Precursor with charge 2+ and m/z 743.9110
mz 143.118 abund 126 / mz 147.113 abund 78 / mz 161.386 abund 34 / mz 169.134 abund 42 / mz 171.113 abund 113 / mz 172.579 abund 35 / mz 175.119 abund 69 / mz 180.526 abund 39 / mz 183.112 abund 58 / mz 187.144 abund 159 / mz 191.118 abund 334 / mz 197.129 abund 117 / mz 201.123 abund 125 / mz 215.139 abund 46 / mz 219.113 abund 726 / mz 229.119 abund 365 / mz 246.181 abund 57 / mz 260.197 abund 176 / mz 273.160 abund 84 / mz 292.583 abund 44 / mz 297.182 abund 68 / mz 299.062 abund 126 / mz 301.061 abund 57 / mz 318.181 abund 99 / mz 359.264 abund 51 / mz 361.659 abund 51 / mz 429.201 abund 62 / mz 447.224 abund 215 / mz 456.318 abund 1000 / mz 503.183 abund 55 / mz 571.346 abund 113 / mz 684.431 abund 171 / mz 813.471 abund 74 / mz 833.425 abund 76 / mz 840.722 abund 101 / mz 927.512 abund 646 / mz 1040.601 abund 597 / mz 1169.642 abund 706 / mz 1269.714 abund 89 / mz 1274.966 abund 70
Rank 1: FAVELNELDPVLK (confidence 99%)
Theoretical neutral mass: 1485.8079 Da; Explained intensity: 81%; Cleavages seen: 11 of 12; Organism: Mus musculus; Order taken from the database: F1-A2
Annotation: y4 at 456.318 | b2 at 219.113 | y10 at 1169.642 | y8 at 927.512 | y9 at 1040.601 | int VE at 229.119 | a2 at 191.118 | b4 at 447.224 | y2 at 260.197 | y6 at 684.431 | int AV-CO at 143.118 | int VE-CO at 201.123 | int PV at 197.129 | int AV at 171.113 | y5 at 571.346 | b3 at 318.181 | y1 at 147.113 | y7 at 813.471 | y3 at 359.264 | int PV-CO at 169.134

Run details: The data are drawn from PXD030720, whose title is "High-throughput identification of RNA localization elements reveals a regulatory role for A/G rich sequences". Organism of origin: Mus musculus. Experimental condition: material: RNA pull-down eluate from differentiated neuronal cell lysate; extract: desthiobiotinylated RNA affinity purification. Proteolysis: trypsin. Tandem mass spectra were obtained on Q Exactive HF. The peak lists were processed by MaxQuant, which moves fragments of known charge to their 1+ m/z.